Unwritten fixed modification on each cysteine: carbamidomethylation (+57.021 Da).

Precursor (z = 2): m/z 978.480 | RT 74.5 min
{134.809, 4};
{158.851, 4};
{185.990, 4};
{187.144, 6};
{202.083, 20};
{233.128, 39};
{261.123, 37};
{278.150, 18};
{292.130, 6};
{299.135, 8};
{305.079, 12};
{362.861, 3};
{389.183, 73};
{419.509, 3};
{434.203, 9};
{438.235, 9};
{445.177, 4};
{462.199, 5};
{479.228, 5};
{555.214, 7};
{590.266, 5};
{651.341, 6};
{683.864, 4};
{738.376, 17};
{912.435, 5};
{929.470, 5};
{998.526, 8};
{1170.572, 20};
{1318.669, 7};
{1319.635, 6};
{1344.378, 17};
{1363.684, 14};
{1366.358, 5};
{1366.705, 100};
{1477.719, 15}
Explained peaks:
438.24 → y4
651.34 → y6 +NV
738.38 → y7 +S
998.53 → y9 +FL
1170.57 → y11 +GD
1366.71 → y13 +PV
683.86 → y13(2+)
202.08 → b2 +SN
299.14 → b3 +P
462.20 → b4 +Y
590.27 → b5 +Q
1477.72 → y14-NH3
445.18 → b4-NH3
434.20 → a4
233.13 → int(PY-CO)
261.12 → int(PY)
292.13 → int(YQ)
389.18 → int(PYQ)
Ranked matches:
  SNPYQPVGDFLSNVGSFK [0.99]
Modified residues: none
Calculated monoisotopic mass: 1954.9425 Da
Backbone bonds with an ion: 9 of 17
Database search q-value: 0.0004
From protein: homocitrate synthase (SMACR_00737, A0A8S8ZY16)
Location: 24-41
Protein's organism: Sordaria macrospora
Precursor neutral mass: 1954.945 Da

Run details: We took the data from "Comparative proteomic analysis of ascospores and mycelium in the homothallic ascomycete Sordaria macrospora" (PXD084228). Sample origin: Sordaria macrospora. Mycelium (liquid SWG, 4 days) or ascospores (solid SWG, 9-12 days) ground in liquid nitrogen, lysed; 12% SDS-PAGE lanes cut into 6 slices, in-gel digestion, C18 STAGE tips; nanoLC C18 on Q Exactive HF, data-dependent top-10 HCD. Sample details: genotype: wild type; medium: SWG medium. The peptides come from proteins digested with trypsin. Instrument: Q Exactive HF, HCD.